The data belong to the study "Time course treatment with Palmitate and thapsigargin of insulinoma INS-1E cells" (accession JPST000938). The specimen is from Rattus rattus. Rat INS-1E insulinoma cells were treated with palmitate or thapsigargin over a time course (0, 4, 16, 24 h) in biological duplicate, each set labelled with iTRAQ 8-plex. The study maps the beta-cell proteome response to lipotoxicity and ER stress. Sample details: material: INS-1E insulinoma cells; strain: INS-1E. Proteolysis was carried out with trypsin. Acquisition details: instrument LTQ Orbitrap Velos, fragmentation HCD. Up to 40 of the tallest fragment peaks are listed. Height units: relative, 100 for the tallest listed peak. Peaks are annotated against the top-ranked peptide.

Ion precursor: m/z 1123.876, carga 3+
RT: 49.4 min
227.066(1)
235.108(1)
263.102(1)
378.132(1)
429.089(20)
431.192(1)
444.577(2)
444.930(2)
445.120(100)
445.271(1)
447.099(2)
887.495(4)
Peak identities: [(227.066, "b2-H2O"), (887.495, "y8")]
Candidate sequences:
#1 [Acetyl]-SDFDSNPFADPDLNNPFK[iTRAQ8plex]DPSVTQVTR (possible)